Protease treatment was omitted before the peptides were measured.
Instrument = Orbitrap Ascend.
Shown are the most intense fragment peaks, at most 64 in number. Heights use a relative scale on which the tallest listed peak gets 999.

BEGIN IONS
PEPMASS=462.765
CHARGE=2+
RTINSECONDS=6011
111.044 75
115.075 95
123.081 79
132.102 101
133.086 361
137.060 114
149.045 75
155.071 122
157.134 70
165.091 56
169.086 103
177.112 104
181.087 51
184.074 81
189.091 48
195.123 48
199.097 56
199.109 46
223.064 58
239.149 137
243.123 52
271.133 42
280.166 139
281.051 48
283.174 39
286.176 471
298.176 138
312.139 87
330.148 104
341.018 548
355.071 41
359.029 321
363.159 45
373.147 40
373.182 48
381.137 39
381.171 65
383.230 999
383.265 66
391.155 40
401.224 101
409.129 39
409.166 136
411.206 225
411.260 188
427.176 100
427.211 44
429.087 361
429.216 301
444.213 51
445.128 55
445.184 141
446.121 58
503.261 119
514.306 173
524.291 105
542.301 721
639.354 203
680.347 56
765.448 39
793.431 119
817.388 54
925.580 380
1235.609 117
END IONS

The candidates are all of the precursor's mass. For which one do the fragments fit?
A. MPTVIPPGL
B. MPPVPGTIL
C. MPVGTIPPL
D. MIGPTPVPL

Choose A, MPTVIPPGL. Number of matched b and y ions: 8 for A, 3 for B, 2 for C and 2 for D.

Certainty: very strong, 99%
Interpreted peaks: 132.102 [y_1], 286.176 [y_3], 383.230 [y_4], 330.148 [b_3], 429.216 [b_4], 542.301 [b_5], 639.354 [b_6], 793.431 [b_8], 312.139 [b_3-H2O], 411.206 [b_4-H2O], 524.291 [b_5-H2O], 401.224 [a_4], 514.306 [a_5], 280.166 [internal-PTV-H2O], 298.176 [internal-PTV], 411.260 [internal-PTVI]